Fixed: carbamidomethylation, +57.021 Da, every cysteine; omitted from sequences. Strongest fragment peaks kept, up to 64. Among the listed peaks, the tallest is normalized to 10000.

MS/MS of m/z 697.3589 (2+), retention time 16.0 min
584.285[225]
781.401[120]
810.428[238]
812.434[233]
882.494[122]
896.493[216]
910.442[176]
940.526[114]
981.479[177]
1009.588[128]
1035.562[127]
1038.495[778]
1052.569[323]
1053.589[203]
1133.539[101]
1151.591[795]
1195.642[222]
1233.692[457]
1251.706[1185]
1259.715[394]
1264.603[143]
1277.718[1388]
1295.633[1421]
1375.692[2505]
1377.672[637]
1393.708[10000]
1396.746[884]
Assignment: ELLGAELRTS(ph)PK
Confidence: more likely than not
Close rivals: ELLGAELRT(ph)SPK (less likely)
Source protein: Arf-GAP with GTPase, ANK repeat and PH domain-containing protein 2 (Agap2, Q3UHD9); Observed mass: 1392.703 Da
Peak assignments under the best match: 1393.708 is p, 1151.591 is y10, 1038.495 is y9, 1052.569 is b10-H3PO4, 1053.589 is y10-H3PO4, 981.479 is y8, 910.442 is y7, 882.494 is b8, 781.401 is y6, 940.526 is y9-H3PO4, 1133.539 is b10-NH3

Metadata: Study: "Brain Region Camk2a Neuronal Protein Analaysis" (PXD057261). Derived from Mus musculus. Protease for the digest: trypsin. The peptides were measured on timsTOF Pro.